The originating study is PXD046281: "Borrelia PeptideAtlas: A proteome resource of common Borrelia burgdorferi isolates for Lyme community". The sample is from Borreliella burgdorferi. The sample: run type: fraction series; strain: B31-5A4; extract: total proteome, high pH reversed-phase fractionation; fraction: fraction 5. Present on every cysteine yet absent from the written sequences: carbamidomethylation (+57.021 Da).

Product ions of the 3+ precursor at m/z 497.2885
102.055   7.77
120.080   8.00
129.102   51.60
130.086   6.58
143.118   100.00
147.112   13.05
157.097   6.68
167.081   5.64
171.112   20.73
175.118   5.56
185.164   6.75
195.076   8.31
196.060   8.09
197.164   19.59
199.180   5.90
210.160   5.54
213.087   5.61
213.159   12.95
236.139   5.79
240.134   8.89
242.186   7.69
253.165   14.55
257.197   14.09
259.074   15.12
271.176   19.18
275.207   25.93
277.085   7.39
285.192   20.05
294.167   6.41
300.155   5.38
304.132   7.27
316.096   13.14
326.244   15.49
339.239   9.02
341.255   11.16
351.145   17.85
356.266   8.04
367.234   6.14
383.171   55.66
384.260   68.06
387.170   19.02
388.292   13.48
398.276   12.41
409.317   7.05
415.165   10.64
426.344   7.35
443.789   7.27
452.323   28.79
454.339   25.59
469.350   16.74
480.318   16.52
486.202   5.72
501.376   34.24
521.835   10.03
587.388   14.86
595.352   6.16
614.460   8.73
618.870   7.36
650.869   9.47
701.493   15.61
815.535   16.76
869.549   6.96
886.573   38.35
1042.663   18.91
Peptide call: not identified
Observed mass: 1488.844 Da